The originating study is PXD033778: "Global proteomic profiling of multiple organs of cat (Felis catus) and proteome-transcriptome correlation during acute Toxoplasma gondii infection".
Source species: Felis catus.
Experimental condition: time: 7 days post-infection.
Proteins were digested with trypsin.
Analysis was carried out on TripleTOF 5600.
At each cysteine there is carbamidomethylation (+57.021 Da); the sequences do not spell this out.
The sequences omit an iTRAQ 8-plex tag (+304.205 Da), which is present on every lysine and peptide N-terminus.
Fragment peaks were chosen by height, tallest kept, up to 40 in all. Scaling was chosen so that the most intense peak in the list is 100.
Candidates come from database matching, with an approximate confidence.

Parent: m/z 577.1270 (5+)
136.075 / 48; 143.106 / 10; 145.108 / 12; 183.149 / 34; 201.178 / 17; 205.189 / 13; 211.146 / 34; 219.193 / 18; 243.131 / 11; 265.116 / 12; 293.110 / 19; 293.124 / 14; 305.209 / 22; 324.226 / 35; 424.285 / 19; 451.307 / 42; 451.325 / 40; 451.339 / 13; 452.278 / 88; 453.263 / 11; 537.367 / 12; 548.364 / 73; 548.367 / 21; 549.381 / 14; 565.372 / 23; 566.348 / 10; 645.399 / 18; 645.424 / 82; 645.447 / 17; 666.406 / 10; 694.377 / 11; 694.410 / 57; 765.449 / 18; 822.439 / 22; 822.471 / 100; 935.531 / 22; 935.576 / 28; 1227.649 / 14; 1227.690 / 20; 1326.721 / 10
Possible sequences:
* FLEAGIYEVPIIITDSGNPPK (confidence 0.99)
Modifications: only the fixed ones; Elemental formula: C120[13C]14H213N29[15N]2O38; Intensity explained: 56%; Bond coverage: 10 of 20; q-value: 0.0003; Protein: Cadherin-2 (CDH2, A0ABI7WKM7); Location: 665-685
Ion assignments:
mz,ion
136.075,imm(Y)
183.149,internal PI-CO
211.146,internal PI
424.285,a1
451.325,y1
452.278,b1
537.367,a2
548.367,y2
565.372,b2
645.424,y3
666.406,a3
694.410,b3
765.449,b4
822.471,b5
1227.649,b8
1326.721,b9